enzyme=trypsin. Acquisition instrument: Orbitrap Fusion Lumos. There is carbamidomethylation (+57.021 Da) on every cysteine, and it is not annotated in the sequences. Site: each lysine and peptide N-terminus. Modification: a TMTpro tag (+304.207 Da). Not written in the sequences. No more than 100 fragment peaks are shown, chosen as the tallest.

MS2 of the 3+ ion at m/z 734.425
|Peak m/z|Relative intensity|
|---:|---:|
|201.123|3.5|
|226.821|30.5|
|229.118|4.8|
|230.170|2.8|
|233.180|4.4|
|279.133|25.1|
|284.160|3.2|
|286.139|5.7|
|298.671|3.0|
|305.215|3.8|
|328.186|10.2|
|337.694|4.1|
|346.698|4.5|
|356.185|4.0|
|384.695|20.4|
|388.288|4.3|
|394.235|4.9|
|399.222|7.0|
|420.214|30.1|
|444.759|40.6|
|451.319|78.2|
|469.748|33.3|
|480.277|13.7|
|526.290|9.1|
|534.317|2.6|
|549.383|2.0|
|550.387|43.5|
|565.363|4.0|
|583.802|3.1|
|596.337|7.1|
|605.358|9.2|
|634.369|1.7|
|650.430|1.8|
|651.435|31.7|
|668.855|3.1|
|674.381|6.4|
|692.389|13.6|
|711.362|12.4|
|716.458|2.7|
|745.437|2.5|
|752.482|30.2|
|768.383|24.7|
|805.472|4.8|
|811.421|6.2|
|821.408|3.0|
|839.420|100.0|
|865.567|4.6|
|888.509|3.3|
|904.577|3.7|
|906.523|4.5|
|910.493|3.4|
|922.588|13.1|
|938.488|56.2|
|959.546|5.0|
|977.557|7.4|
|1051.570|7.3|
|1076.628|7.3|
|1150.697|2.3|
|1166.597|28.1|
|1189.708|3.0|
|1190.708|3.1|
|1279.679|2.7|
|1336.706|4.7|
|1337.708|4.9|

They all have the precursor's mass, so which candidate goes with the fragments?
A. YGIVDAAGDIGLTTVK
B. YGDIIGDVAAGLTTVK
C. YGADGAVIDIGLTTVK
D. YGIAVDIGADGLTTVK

It is C, YGADGAVIDIGLTTVK. Matched fragment ions of the b and y series: 11 for A, 8 for B, 16 for C and 8 for D.

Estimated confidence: 0.99
Labelled peaks:
201.123 → int TV
229.118 → int ID
286.139 → int DIG
305.215 → tag ion
328.186 → int VID
399.222 → int AVID
451.319 → y1
550.387 → y2
596.337 → b3
651.435 → y3
711.362 → b4
752.482 → y4
768.383 → b5
811.421 → a6
821.408 → b6-H2O
839.420 → b6
865.567 → y5
904.577 → y6-H2O
910.493 → a7
922.588 → y6
938.488 → b7
1051.570 → b8
1150.697 → y8
1166.597 → b9
1279.679 → b10
1336.706 → b11
1337.708 → b11 M+1